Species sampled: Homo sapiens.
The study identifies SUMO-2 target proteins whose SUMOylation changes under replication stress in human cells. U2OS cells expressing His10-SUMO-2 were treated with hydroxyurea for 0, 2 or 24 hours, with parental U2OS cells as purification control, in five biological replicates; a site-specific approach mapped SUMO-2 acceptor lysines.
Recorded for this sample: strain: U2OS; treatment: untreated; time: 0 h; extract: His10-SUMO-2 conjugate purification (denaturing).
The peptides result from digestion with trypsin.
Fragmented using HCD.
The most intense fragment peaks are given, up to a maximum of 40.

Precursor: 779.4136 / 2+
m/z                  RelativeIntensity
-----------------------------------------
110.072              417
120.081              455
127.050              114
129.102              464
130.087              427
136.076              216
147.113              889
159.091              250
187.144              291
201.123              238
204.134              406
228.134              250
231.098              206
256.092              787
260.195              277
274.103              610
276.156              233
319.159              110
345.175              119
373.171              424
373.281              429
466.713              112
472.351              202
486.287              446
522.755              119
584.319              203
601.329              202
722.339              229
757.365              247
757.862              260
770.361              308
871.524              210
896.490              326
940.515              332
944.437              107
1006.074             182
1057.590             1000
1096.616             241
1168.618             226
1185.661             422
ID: (carb)-TEVQGEDGQVVLIK, 0.99
Modified residues: carbamylation on the N-terminus
Molecular formula: C66H112N18O25
Monoisotopic mass: 1556.8046 Da
Bonds covered: 8 of 13
From protein: DNA-directed RNA polymerase III subunit RPC4 (POLR3D, P05423)
Protein positions: 289-302
Organism: Homo sapiens
Precursor neutral mass: 1556.813 Da
Fragment assignments: 129.102 is y1-H2O; 130.087 is y1-NH3; 147.113 is y1; 228.134 is internal-VQ; 256.092 is b2-H2O; 260.195 is y2; 274.103 is b2; 345.175 is a3; 373.171 is b3; 373.281 is y3; 472.351 is y4; 584.319 is y11-H2O²⁺; 871.524 is y8; 1057.590 is y10; 1168.618 is y11-NH3